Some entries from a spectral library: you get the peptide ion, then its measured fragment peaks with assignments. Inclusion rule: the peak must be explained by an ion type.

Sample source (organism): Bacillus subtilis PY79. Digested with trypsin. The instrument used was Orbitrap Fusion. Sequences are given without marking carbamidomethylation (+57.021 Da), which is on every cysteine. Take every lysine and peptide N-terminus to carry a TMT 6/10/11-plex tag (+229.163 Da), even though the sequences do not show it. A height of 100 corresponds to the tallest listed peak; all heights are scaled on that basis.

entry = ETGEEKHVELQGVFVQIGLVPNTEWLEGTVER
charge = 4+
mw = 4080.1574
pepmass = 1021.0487
# m/z	RA %	label
101.071	2	immonium Q
110.071	5	immonium H
120.081	6	immonium F
175.119	5	y1
197.129	1	int. VP
212.104	4	int. PN
219.150	2	int. VF-CO
228.135	2	int. VQ
229.119	1	int. VE
230.171	12	tag ion
242.151	1	int. LQ
247.145	1	int. VF
295.142	1	int. PNT-H2O
299.173	1	int. LQG
313.152	2	int. PNT
331.219	1	a1
359.214	2	b1
442.195	2	int. PNTE
561.301	7	y5
632.350	2	b13^3+
690.344	4	y6
803.429	6	y7
889.482	2	b12-H2O^2+
939.009	2	b13-H2O^2+
989.508	8	y8
1118.554	3	y9
1132.632	6	b6
1219.599	3	y10
1220.166	1	b18^2+
1241.694	5	a7
1269.685	21	b7
1333.643	1	y11
1340.764	3	a8
1368.756	19	b8
1412.686	1	y12-H2O
1413.677	2	y12-NH3
1430.694	36	y12
1469.805	4	a9
1497.800	48	b9
1529.763	3	y13
1582.891	5	a10
1610.885	27	b10
1699.881	2	y15
1710.948	6	a11
1738.941	37	b11
1767.966	2	a12
1777.948	2	b12-H2O
1795.964	100	b12
1867.035	34	a13
1878.014	2	b13-NH3
1895.031	71	b13
2041.087	37	precursor^2+
2113.164	2	a15
2141.168	15	b15
2269.227	12	b16
Conf.: high

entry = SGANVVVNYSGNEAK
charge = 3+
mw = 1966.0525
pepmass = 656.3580
# m/z	RA %	label
136.076	14	immonium Y
171.150	1	int. VV-CO
199.145	1	int. VV
214.119	4	int. NV
223.108	1	int. YS-CO
230.171	22	tag ion
233.093	2	int. YS-H2O
244.093	1	int. NE
250.119	5	int. NY-CO
251.103	1	int. YS
259.105	1	int. SGN
278.114	3	int. NY
313.188	1	int. NVV
317.203	2	b1
374.225	3	b2
376.277	25	y1
388.147	1	int. SGNE
445.263	9	b3
447.314	31	y2
531.310	5	a4
558.347	4	y3-H2O
559.306	79	b4
576.357	11	y3
630.379	28	a5
658.375	100	b5
673.374	2	y4-NH3
690.401	7	y4
729.447	6	a6
730.397	4	y5-NH3
740.418	2	b6-NH3
747.423	23	y5
757.443	57	b6
816.442	2	y6-H2O
817.430	5	y6-NH3
828.516	1	a7
834.455	26	y6
856.512	17	b7
942.561	1	a8
970.555	17	b8
980.494	2	y7-NH3
997.518	7	y7
1094.536	4	y8-NH3
1111.561	8	y8
1133.620	5	b9
1193.605	2	y9-NH3
1210.628	3	y9
Conf.: high

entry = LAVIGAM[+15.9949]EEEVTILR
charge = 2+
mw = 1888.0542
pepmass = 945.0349
# m/z	RA %	label
102.055	3	immonium E
175.119	31	y1
230.171	100	tag ion
271.177	8	y2-NH3
288.204	5	y2
315.260	45	a1
343.256	67	b1
384.262	2	y3-NH3
386.298	14	a2
401.289	6	y3
414.293	99	b2
485.311	4	y4-NH3
485.367	28	a3
502.337	6	y4
513.362	81	b3
598.452	16	a4
601.405	15	y5
626.447	27	b4
683.468	26	b5
726.511	4	a6
730.449	13	y6
754.505	30	b6
837.543	9	b7-CH4SO
859.492	15	y7
901.541	4	b7
913.040	3	precursor-CH4SO^2+
966.584	13	b8-CH4SO
988.535	9	y8
1071.570	9	y9-CH4SO
1095.631	6	b9-CH4SO
1142.607	8	y10-CH4SO
1199.630	38	y11-CH4SO
1224.672	14	b10-CH4SO
1288.664	3	b10
1312.715	29	y12-CH4SO
1411.783	9	y13-CH4SO
1412.786	12	y13-CH4SO isotope
1482.819	10	y14-CH4SO
Conf.: high

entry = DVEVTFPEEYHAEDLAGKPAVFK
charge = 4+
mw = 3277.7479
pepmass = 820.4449
# m/z	RA %	label
110.071	62	immonium H
120.081	33	immonium F
136.076	16	immonium Y
181.109	5	int. HA-CO
199.108	10	int. PE-CO
209.104	13	int. HA
227.103	24	int. PE
229.119	4	int. VE
230.171	71	tag ion
273.135	7	int. YH-CO
301.130	10	int. YH
316.114	5	int. AED
345.198	21	b1
356.146	32	int. PEE
372.167	4	int. YHA
376.277	30	y1
415.288	5	int. GK
416.272	7	a2
444.267	16	b2
453.174	12	int. HAED
486.326	5	int. AGK
519.210	5	int. PEEY
523.346	30	y2
545.314	8	a3
573.310	79	b3
599.411	7	int. LAGK
622.414	22	y3
644.383	12	a4
656.268	4	int. PEEYH
672.379	65	b4
693.452	8	y4
727.307	3	int. PEEYHA
745.430	6	a5
755.416	60	b5-H2O
773.427	83	b5
790.505	100	y5
892.499	19	a6
902.485	37	b6-H2O
920.495	74	b6
921.038	11	y13^2+
1146.593	11	b8
1147.765	5	y6
1204.787	27	y7
1275.636	24	b9
1275.814	25	y8
1388.909	34	y9
1410.710	3	a10
1438.691	5	b10
1503.935	21	y10
1632.979	40	y11
1704.013	66	y12
1841.074	8	y13
1890.867	10	b14
2359.280	12	y17
Conf.: high